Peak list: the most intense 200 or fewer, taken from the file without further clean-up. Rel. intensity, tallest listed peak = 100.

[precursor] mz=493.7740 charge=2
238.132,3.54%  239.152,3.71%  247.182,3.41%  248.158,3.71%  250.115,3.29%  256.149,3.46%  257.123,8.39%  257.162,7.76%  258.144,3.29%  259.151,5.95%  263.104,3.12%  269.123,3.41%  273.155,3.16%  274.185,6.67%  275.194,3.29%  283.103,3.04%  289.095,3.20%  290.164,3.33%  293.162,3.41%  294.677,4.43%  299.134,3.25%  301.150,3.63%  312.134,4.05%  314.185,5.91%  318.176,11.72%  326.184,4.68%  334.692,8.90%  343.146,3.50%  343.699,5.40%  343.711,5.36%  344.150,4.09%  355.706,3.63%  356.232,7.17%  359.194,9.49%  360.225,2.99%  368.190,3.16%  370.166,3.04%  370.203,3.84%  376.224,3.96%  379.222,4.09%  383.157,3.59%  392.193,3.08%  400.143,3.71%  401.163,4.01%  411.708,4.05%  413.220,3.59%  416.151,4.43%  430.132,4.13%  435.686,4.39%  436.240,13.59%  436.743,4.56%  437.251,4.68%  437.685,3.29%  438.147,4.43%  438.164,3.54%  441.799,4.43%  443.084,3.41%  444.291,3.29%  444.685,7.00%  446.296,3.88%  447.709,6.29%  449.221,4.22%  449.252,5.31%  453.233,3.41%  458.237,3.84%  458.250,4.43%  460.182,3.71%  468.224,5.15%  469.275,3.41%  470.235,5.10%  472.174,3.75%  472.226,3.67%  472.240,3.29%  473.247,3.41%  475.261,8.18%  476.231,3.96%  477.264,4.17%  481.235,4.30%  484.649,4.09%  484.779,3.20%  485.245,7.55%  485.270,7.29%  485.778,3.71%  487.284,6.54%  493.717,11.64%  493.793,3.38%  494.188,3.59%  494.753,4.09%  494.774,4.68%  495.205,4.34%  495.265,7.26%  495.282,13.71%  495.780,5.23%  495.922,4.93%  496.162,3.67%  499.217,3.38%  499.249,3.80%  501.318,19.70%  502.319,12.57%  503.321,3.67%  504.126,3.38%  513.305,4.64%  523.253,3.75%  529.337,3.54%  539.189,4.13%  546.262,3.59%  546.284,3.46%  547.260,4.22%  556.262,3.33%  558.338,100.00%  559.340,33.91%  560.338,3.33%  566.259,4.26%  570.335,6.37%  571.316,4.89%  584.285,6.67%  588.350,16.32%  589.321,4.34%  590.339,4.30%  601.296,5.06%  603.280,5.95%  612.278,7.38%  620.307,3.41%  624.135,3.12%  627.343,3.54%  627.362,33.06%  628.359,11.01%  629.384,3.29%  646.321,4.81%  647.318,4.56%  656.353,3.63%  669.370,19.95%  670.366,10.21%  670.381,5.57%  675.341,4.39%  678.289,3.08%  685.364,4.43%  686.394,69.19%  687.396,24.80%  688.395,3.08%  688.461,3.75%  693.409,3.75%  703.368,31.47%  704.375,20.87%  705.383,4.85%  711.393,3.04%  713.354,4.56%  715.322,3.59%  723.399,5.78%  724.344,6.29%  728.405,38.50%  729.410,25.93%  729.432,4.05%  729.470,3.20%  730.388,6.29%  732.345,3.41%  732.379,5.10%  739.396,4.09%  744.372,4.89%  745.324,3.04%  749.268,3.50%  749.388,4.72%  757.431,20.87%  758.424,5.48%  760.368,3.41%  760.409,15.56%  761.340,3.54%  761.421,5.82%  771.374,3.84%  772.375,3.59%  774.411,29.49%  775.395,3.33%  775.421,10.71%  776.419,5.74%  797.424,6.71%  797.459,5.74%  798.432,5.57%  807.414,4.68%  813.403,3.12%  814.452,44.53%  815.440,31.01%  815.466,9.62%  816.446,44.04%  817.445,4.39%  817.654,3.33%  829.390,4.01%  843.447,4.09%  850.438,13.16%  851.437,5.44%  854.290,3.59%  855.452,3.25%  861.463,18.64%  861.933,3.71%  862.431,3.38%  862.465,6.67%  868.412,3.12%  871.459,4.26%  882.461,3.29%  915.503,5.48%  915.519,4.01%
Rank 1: ATGAQGGAVVR
Confidence in the match: 0.99
Modified residues: none | Formula: C40H71N15O14 | Precursor error: +3.0 ppm | Matched intensity: 30% | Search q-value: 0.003 | Order taken from the database: A8-V9, V10-R11
Fragment matches: 257.123 (internal GAQ), 257.162 (y2-NH3), 273.155 (a4), 274.185 (y2), 301.150 (b4), 343.699 (y7²⁺), 356.232 (y3-NH3), 379.222 (y8²⁺), 444.291 (y4), 449.252 (y10-H2O²⁺), 458.250 (y10²⁺), 468.224 (b6-H2O), 501.318 (y5), 502.319 (y5 isotope), 503.321 (y5 2nd isotope), 558.338 (y6), 559.340 (y6 isotope), 560.338 (y6 2nd isotope), 669.370 (y7-NH3), 685.364 (a9), 686.394 (y7), 687.396 (y7 isotope), 688.395 (y7 2nd isotope), 713.354 (b9), 757.431 (y8), 797.424 (y9-NH3), 798.432 (y9-NH3 isotope), 814.452 (y9), 915.503 (y10)

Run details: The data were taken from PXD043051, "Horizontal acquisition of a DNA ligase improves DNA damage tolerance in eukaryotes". The material is from Adineta vaga. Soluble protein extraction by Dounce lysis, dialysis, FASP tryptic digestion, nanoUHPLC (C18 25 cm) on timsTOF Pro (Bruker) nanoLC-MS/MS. Experimental condition: material: whole animal soluble protein extract. Proteins were subjected to digestion with trypsin. The data come from timsTOF Pro.